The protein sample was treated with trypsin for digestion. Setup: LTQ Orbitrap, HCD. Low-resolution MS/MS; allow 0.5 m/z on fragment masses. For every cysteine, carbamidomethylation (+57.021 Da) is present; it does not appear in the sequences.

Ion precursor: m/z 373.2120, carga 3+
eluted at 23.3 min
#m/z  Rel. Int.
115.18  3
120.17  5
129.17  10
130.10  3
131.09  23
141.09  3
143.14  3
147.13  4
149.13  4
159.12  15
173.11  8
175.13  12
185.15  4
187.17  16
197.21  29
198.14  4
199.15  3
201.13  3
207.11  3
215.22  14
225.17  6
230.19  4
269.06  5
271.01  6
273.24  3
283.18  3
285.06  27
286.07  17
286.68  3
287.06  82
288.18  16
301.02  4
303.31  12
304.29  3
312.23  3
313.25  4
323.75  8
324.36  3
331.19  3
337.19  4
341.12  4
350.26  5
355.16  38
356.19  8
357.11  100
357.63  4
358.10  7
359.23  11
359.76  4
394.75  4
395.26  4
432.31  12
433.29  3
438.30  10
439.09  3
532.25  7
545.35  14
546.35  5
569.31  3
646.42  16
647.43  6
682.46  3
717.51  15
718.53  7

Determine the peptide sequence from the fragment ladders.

Precursor record: m/z 373.2120 | charge 3+ | neutral mass 1116.614 Da.

Reading the y ions from the C-terminus, with water plus a proton (19.018) as the start:
y1 175.13: +156.11 = R
y2 303.31: +128.18 = K/Q
y3 432.31: +129.00 = E
y4 545.35: +113.04 = L/I
y5 646.42: +101.07 = T
y6 717.51: +71.09 = A
What is left from the last y ion to MH+: 400.11 = unidentified residues

The steps fix <gap 400.11>ATLE(K/Q)R, where a mass stands for residues that they leave open. Leu and Ile weigh the same, so both are written L.

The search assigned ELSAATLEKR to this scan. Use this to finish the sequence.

400.11 = ELSA (calculated 400.196)
Whole peptide: calculated 1116.614 Da, measured 1116.614.

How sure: secure
Fragment assignments: 287.06 is b6++ | 646.42 is y5 | 717.51 is y6 | 545.35 is y4 | 215.22 is a2 | 303.31 is y2 | 175.13 is y1 | 432.31 is y3 | 359.23 is y6++ | 438.30 is y8++ | 323.75 is y5++ | 718.53 is y6 isotope | 225.17 is b2-H2O | 647.43 is y5 isotope | 546.35 is y4 isotope | 394.75 is y7++ | 433.29 is y3 isotope | 312.23 is b3-H2O